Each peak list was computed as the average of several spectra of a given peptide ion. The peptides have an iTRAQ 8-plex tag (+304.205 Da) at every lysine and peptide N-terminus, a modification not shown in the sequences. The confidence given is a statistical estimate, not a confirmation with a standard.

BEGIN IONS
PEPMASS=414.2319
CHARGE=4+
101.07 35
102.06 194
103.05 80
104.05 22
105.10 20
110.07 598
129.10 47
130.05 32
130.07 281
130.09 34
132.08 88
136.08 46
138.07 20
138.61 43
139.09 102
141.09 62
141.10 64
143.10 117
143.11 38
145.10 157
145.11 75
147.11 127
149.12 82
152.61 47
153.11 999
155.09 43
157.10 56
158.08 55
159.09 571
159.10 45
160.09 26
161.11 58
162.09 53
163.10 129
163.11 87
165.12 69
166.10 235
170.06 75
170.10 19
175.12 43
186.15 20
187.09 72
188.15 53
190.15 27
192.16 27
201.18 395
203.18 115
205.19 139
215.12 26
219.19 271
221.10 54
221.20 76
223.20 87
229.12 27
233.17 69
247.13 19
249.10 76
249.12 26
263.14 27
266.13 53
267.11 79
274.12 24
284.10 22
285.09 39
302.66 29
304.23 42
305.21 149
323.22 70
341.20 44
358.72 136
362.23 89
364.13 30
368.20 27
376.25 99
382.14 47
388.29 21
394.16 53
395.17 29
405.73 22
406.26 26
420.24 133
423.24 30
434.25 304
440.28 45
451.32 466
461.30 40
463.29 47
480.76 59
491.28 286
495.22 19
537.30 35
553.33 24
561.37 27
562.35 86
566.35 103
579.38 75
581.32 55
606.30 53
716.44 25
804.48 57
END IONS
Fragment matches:
- 101.07: imm Q
- 102.06: imm E
- 110.07: imm H
- 305.21: tag ion
- 358.72: y3^2+
- 406.26: a1
- 423.24: y4^2+
- 434.25: b1
- 451.32: y1
- 480.76: y5^2+
- 537.30: y6^2+
- 553.33: a2
- 561.37: y2-18
- 562.35: y2-17
- 579.38: y2
- 581.32: b2
- 716.44: y3
Best candidate: EFLDEHQK
Certainty: confident
Calculated mass: 1652.8983 Da
Bond coverage: 7 of 7
Protein match: Thiol:disulfide interchange protein DsbC (dsbC, P0AEG6)
Position in protein: 224-231
Taxon: Escherichia coli

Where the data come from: Sample from Escherichia coli. The experiment used HCD for fragmentation.